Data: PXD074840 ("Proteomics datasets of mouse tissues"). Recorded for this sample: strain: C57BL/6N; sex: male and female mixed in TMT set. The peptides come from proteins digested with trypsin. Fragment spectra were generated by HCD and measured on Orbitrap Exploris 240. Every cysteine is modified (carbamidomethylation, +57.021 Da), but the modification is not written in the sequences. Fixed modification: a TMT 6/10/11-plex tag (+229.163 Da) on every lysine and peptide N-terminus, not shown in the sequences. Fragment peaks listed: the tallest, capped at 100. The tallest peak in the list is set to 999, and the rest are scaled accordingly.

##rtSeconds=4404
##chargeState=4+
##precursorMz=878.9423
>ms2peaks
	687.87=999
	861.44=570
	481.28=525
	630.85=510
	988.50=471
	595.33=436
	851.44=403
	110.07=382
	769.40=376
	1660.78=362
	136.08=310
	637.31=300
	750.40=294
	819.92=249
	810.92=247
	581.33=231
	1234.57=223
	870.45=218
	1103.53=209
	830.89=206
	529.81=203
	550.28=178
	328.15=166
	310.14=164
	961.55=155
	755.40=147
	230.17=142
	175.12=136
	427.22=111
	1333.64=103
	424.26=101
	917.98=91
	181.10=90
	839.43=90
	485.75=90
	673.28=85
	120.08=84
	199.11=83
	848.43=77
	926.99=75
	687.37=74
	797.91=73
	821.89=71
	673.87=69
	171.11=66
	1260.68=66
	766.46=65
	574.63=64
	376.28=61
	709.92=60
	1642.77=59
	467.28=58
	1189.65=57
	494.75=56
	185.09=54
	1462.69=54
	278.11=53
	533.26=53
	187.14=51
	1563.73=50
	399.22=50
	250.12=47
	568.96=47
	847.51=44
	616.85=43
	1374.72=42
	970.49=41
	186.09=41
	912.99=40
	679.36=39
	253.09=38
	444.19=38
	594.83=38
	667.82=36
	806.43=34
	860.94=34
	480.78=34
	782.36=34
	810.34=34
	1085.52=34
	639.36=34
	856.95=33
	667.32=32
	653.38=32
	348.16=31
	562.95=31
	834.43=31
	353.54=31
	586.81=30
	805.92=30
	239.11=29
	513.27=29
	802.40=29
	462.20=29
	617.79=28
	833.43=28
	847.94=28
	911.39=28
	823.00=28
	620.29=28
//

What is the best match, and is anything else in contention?
  MKENPMANYTTIPTEVMDHTISPFMR | 0.99

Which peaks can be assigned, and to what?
{"y1": 175.12, "y4": 550.28, "y5": 637.31, "y6": 750.40, "y7": 851.44, "y8": 988.50, "y8 2+": 494.75, "y9": 1103.53, "y10": 1234.57, "y10 2+": 617.79, "y11": 1333.64, "y11 2+": 667.32, "y12": 1462.69, "y13": 1563.73, "y14": 1660.78, "y14 2+": 830.89, "b3": 847.51, "b3 2+": 424.26, "b4": 961.55, "b4 2+": 481.28, "b5 2+": 529.81, "b6": 1189.65, "b6 2+": 595.33, "b7": 1260.68, "b7 2+": 630.85, "b8": 1374.72, "b8 2+": 687.87, "b9 2+": 769.40, "b10 2+": 819.92, "b11 2+": 870.45, "b12 2+": 926.99, "y4-NH3": 533.26, "y5-NH3": 620.29, "y7-H2O": 833.43, "y8-H2O": 970.49, "y8-H2O 2+": 485.75, "y9-H2O": 1085.52, "y14-H2O": 1642.77, "y14-H2O 2+": 821.89, "b6-NH3 2+": 586.81, "b8-NH3 2+": 679.36, "b10-H2O 2+": 810.92, "b11-H2O 2+": 861.44, "b12-H2O 2+": 917.98, "PT-CO internal": 171.11, "PT-H2O internal": 181.10, "SP internal": 185.09, "AN internal": 186.09, "PT internal": 199.11, "HT internal": 239.11, "NY-CO internal": 250.12, "DH internal": 253.09, "NY internal": 278.11, "PTE-H2O internal": 310.14, "PTE internal": 328.15, "TISP internal": 399.22, "PTEV internal": 427.22, "PTEVMD internal": 673.28, "immonium H": 110.07, "immonium F": 120.08, "immonium Y": 136.08, "whole tag": 230.17, "y11 2+ isotope": 667.82}

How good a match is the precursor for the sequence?
Calculated m/z 878.9417 implies an error of +0.7 ppm.

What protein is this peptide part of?
Sulfotransferase (Sult1a1, E9QNL5), residues 235 to 260.

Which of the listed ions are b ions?
b3, b4, b5, b6, b7, b8, b9, b10, b11 and b12.